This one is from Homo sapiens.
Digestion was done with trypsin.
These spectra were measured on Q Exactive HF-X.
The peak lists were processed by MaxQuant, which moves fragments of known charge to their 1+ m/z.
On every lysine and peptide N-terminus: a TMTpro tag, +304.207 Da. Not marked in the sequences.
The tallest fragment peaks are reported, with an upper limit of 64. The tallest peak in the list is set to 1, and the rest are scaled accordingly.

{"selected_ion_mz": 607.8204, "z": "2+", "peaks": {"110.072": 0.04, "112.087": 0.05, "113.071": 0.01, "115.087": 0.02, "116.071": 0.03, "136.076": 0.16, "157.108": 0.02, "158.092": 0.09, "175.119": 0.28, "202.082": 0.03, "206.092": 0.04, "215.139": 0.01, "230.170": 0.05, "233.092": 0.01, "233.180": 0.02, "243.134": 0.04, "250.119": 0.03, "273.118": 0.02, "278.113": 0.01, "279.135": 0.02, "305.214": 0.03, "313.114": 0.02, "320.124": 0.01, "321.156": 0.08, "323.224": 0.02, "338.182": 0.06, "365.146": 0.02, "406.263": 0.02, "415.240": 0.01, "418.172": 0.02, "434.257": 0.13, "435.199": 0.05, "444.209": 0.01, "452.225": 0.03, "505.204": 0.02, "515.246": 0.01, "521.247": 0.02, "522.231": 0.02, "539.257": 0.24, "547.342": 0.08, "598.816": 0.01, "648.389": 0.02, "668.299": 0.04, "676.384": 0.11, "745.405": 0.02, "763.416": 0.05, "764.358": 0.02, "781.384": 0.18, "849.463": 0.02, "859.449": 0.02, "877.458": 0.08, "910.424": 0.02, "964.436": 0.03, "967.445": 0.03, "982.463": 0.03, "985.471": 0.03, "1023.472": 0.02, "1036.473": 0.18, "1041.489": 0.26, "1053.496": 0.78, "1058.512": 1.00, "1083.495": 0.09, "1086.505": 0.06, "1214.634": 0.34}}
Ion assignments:
112.087 R-NH3 immonium
136.076 Y immonium
157.108 y1-H2O
158.092 y1-NH3
175.119 y1
305.214 tag ion
321.156 y2-NH3
338.182 y2
365.146 internal-SNY
406.263 a1
434.257 b1
435.199 y3-NH3
444.209 internal-LESN
452.225 y3
521.247 y4-H2O
522.231 y4-NH3
539.257 y4
547.342 b2
598.816 p-H2O++
648.389 a3
668.299 y5
676.384 b3
745.405 b4-H2O
763.416 b4
764.358 y6-NH3
781.384 y6
849.463 a5
859.449 b5-H2O
877.458 b5
1214.634 p
Candidate peptides: {"ELESNYR": 0.99}
Molecular formula: C46[13C]7H84N12[15N]2O18
Error: -0.1 ppm
Matched intensity: 43%
Bond coverage: 6 of 6
Species: Homo sapiens
Order not shown by the fragments: none